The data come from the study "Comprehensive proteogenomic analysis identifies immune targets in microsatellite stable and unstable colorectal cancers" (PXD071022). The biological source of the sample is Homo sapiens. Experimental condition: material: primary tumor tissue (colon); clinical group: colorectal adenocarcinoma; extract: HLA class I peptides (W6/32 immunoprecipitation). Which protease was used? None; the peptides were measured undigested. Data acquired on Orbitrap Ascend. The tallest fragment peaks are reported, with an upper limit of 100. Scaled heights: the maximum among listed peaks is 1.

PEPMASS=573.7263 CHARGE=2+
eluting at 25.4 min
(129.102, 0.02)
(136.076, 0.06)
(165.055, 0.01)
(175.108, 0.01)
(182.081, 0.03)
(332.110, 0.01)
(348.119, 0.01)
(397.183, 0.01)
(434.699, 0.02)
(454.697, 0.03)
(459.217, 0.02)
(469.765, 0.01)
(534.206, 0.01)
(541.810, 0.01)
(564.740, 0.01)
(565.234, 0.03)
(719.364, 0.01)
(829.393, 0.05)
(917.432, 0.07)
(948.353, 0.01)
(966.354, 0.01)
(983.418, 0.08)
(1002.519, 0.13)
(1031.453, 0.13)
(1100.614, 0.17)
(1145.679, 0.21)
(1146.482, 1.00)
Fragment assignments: imm. Y (136.08), y(1) (182.08), a(2) (175.11), b(5) (534.21), b(9)-NH3 (948.35)
Candidate sequences:
- TTDDTTTDNY	weak, 60%
Precursor neutral mass: 1145.438 Da